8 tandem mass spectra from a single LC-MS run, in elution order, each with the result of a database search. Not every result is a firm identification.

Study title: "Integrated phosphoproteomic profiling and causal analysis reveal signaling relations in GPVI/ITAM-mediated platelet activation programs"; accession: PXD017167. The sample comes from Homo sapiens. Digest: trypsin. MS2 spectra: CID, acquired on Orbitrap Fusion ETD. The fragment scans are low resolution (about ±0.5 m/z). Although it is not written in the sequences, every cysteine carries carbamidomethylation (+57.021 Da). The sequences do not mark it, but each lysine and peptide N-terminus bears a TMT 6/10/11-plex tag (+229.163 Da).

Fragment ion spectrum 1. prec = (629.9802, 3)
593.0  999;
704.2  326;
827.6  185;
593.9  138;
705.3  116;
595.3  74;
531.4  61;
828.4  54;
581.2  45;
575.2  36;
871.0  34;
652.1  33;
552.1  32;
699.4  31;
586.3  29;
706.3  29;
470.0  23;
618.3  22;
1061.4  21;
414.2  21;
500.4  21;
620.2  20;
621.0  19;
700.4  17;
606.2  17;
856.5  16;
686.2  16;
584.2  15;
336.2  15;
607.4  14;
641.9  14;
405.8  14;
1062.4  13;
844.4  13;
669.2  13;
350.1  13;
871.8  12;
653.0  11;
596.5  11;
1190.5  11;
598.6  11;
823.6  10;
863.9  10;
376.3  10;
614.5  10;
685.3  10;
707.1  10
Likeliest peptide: NQNIQKPEY[Phospho]SE (confidence 90%) / NQNIQKPEYS[Phospho]E (confidence 10%)
These differ only in where the modification sits.
Modified residues: phosphorylation on Y9 | Chemical formula: C73[13C]8H129N18[15N]2O29P | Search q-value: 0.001
Annotation, taking the likeliest candidate:
m/z 704.2: y_5
m/z 1061.4: y_6 +K
m/z 531.4: y_6++
m/z 595.3: y_7++ +Q
m/z 652.1: y_8++ +I
m/z 586.3: b_3 +NQN
m/z 699.4: b_4 +I
m/z 414.2: b_5++ +Q
m/z 593.0: b_6++ +K
m/z 871.0: b_10++
m/z 827.6: b_5 or b_9++
m/z 700.4: b_4 isotope
m/z 705.3: y_5 isotope
m/z 1062.4: y_6 isotope

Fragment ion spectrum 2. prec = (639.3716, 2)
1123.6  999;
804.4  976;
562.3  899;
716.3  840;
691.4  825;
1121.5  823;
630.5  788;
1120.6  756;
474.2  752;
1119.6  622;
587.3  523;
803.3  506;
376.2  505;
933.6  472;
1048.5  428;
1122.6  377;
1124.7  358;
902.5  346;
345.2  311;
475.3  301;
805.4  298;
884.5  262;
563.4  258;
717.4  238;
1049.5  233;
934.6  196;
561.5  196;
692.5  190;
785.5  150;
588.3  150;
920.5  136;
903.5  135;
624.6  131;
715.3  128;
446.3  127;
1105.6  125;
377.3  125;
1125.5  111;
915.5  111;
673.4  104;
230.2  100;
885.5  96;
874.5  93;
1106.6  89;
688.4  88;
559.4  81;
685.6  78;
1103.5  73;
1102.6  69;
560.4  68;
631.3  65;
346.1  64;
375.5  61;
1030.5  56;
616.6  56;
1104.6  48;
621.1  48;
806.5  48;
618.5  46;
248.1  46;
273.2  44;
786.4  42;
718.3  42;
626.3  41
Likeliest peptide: DEIESVK (confidence 99%)
Modified residues: only the fixed ones | Chemical formula: C50[13C]8H98N10[15N]2O19 | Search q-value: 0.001
Annotation:
m/z 376.2: y_1 +K
m/z 475.3: y_2 +V
m/z 562.3: y_3 +S
m/z 691.4: y_4 +E
m/z 804.4: y_5 +I
m/z 933.6: y_6 +E
m/z 345.2: b_1 +D
m/z 474.2: b_2 +E
m/z 587.3: b_3 +I
m/z 716.3: b_4 +E
m/z 803.3: b_5 +S
m/z 902.5: b_6 +V
m/z 673.4: y_4-H2O
m/z 915.5: y_6-H2O
m/z 884.5: b_6-H2O
m/z 446.3: a_2
m/z 559.4: a_3
m/z 688.4: a_4
m/z 874.5: a_6
m/z 630.5: precursor-H2O++
m/z 377.3: y_1 isotope
m/z 563.4: y_3 isotope
m/z 588.3: b_3 isotope
m/z 692.5: y_4 isotope
m/z 717.4: b_4 isotope
m/z 805.4: y_5 isotope
m/z 885.5: b_6-H2O isotope
m/z 903.5: b_6 isotope
m/z 934.6: y_6 isotope

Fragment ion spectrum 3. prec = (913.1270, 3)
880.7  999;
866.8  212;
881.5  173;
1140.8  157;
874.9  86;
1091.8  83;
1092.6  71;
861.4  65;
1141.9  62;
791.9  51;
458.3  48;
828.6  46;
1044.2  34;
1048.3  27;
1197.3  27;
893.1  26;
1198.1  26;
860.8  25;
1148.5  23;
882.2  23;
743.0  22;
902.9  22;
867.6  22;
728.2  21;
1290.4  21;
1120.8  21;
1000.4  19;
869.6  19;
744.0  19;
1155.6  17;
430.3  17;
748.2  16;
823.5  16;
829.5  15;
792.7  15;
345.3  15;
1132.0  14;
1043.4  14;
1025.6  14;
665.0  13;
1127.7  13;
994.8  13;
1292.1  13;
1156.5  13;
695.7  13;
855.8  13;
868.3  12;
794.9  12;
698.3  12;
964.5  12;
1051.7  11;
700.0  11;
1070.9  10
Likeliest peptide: DLPPPPPPDRPY[Phospho]SVGAESRPQR (confidence 65%) / DLPPPPPPDRPYS[Phospho]VGAESRPQR (confidence 10%) / DLPPPPPPDRPYSVGAES[Phospho]RPQR (confidence 10%)
These differ only in where the modification sits.
Annotation, taking the likeliest candidate:
m/z 791.9: y_13++
m/z 1140.8: y_20++
m/z 1197.3: y_21++ +L
m/z 458.3: b_2 +DL
m/z 1048.3: b_17++
m/z 1091.8: b_18++ +S
m/z 828.6: b_6-H2O
m/z 829.5: b_6-H2O isotope

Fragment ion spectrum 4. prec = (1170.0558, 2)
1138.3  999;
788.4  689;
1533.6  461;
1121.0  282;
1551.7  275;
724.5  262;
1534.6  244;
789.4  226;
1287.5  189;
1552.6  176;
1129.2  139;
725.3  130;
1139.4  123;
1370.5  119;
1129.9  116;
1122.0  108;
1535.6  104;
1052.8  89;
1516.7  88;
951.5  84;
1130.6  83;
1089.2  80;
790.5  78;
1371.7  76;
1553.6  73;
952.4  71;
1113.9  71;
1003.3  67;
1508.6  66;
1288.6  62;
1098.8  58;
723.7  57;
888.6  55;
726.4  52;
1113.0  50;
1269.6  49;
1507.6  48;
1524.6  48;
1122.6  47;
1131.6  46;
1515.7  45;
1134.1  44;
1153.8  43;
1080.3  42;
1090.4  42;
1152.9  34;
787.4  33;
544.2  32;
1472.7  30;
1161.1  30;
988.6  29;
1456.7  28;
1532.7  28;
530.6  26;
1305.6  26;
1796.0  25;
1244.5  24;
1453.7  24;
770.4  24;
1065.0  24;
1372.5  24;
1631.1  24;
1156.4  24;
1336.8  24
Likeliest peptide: GQESEY[Phospho]GNITYPPAM[Oxidation]K (confidence 85%) / GQES[Phospho]EYGNITYPPAM[Oxidation]K (confidence 5%)
These differ only in where the modification sits.
Modified residues: phosphorylation on Y6 and oxidation on M15 | Chemical formula: C94[13C]8H158N21[15N]2O35PS
Annotation, taking the likeliest candidate:
m/z 788.4: y_5
m/z 951.5: y_6 +Y
m/z 1052.8: y_7 +T
m/z 1336.8: y_10 +GNI
m/z 1796.0: y_13 +SEY[Phospho]
m/z 544.2: b_3 +GQE
m/z 1003.3: b_6 +SEY[Phospho]
m/z 1287.5: b_9 +GNI
m/z 1551.7: b_11 +TY
m/z 770.4: y_5-H2O
m/z 1156.4: b_8-H2O
m/z 1269.6: b_9-H2O
m/z 1370.5: b_10-H2O
m/z 1533.6: b_11-H2O
m/z 1161.1: precursor-H2O++
m/z 789.4: y_5 isotope
m/z 1288.6: b_9 isotope
m/z 1552.6: b_11 isotope

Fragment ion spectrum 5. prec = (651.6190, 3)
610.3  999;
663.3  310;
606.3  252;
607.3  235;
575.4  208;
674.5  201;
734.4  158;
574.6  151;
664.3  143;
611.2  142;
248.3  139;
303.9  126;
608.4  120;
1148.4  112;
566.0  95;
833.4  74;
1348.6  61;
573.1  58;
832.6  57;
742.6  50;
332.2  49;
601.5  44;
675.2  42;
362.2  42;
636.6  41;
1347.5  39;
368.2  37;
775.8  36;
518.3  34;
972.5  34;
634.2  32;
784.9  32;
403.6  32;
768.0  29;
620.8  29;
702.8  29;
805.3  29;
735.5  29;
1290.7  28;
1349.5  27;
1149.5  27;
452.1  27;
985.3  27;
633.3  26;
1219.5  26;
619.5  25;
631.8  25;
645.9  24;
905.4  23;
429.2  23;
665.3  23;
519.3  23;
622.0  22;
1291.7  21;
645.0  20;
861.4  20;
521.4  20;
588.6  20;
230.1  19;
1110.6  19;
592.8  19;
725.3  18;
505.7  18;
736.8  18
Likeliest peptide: Y[Phospho]YEGYYAAGPGYGGR (confidence 55%) / YY[Phospho]EGYYAAGPGYGGR (confidence 25%) / YYEGYY[Phospho]AAGPGYGGR (confidence 10%) / YYEGY[Phospho]YAAGPGYGGR (confidence 10%)
These differ only in where the modification sits.
Annotation, taking the likeliest candidate:
m/z 452.1: y_4
m/z 606.3: y_6 +PG
m/z 303.9: y_6++
m/z 663.3: y_7 +G
m/z 332.2: y_7++
m/z 734.4: y_8 +A
m/z 985.3: b_5
m/z 1148.4: b_6 +Y
m/z 1219.5: b_7 +A
m/z 610.3: b_7++
m/z 1290.7: b_8 +A
m/z 1347.5: b_9 +G
m/z 674.5: b_9++
m/z 861.4: b_13++
m/z 566.0: y_11++ or b_6-H2O++
m/z 664.3: y_7 isotope
m/z 735.5: y_8 isotope
m/z 1149.5: b_6 isotope
m/z 1291.7: b_8 isotope

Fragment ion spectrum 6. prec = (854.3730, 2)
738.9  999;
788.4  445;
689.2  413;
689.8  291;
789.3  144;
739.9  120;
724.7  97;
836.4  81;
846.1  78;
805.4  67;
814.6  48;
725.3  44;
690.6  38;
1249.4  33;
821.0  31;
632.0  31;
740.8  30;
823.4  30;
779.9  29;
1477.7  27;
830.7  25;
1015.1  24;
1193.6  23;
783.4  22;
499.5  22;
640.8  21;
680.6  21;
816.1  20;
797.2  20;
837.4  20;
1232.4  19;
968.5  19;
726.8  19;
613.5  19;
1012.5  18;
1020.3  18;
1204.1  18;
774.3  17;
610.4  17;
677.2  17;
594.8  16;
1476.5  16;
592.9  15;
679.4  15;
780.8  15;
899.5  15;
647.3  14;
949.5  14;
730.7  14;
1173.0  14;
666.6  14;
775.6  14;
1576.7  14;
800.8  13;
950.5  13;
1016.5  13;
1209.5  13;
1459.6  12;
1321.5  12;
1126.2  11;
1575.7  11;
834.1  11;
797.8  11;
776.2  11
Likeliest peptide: LRNY[Phospho]Y[Phospho]YDVVN (confidence 80%) / LRNYY[Phospho]Y[Phospho]DVVN (confidence 10%) / LRNY[Phospho]YY[Phospho]DVVN (confidence 5%)
These differ only in where the modification sits.
Annotation, taking the likeliest candidate:
m/z 499.5: b_2 +LR
m/z 689.2: b_7++
m/z 738.9: b_8++ +V
m/z 788.4: b_9++ +V

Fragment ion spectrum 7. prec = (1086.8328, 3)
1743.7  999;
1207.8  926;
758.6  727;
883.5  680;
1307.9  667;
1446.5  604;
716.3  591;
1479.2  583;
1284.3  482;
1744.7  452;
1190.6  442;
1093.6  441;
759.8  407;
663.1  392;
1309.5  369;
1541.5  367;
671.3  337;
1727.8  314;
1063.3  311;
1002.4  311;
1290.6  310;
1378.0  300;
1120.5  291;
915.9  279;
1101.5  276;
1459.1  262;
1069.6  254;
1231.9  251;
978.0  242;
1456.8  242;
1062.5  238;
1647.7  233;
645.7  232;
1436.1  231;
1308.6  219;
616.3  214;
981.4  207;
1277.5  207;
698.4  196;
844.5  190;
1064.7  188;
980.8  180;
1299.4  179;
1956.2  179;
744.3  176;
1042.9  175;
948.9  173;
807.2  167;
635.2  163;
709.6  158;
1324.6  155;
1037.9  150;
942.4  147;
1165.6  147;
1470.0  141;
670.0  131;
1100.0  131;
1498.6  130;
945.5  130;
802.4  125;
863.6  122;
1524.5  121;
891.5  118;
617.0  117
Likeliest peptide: IAPCPSQDSLY[Phospho]SDPLDSTSAQAGEGVQR (confidence 80%) / anything else (confidence 20%)
Annotation:
m/z 716.3: y_7
m/z 844.5: y_8 +Q
m/z 1002.4: y_10 +SA
m/z 1190.6: y_12 +ST
m/z 709.6: y_14++ +LD
m/z 758.6: y_15++ +P
m/z 980.8: y_18++ +Y[Phospho]SD
m/z 1037.9: y_19++ +L
m/z 1459.1: y_27++
m/z 671.3: b_4
m/z 1541.5: b_11
m/z 1743.7: b_13 +SD
m/z 1207.8: b_20++
m/z 1307.9: b_22++ +QA
m/z 698.4: y_7-H2O
m/z 1498.6: y_15-NH3
m/z 1524.5: b_11-NH3
m/z 1069.6: b_17-H2O++
m/z 1744.7: b_13 isotope

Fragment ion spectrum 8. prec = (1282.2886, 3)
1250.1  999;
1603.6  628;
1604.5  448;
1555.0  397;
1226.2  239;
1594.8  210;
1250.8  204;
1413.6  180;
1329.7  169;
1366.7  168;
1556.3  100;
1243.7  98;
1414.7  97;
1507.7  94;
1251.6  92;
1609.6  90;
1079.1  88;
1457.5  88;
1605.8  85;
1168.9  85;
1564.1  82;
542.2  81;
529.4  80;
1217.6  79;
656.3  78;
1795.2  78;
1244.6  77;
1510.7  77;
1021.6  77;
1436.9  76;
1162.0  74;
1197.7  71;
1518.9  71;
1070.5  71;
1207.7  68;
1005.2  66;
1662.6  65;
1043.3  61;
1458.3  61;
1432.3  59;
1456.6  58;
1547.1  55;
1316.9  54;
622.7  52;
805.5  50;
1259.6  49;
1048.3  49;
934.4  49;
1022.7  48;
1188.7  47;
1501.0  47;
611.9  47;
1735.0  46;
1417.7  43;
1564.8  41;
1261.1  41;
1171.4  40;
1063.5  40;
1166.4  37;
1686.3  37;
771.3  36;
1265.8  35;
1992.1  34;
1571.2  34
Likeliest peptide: TQT[Phospho]PPVSPAPQPTEERLPSSPVYEDAAS[Phospho]FK (confidence 35%) / TQT[Phospho]PPVSPAPQPTEERLPSSPVY[Phospho]EDAASFK (confidence 20%) / TQTPPVS[Phospho]PAPQPTEERLPSSPVYEDAAS[Phospho]FK (confidence 10%) / T[Phospho]QTPPVSPAPQPTEERLPSSPVYEDAAS[Phospho]FK (confidence 5%) / anything else (confidence 30%)
These differ only in where the modification sits.
Annotation, taking the likeliest candidate:
m/z 1609.6: y_12
m/z 1456.6: y_24++
m/z 1555.0: y_26++ +PV
m/z 1603.6: y_27++ +P
m/z 1188.7: b_9
m/z 1510.7: b_12 +PQP
m/z 1162.0: b_19++
m/z 1507.7: b_25++
m/z 1417.7: y_10-H2O
m/z 1207.7: y_19-H2O++
m/z 1457.5: y_25-H3PO4++
m/z 542.2: b_3-H3PO4
m/z 1686.3: b_29-H3PO4++
m/z 1413.6: b_11 or y_23++
m/z 1594.8: b_13-NH3 or y_27-NH3++
m/z 1250.1: precursor-H3PO4+++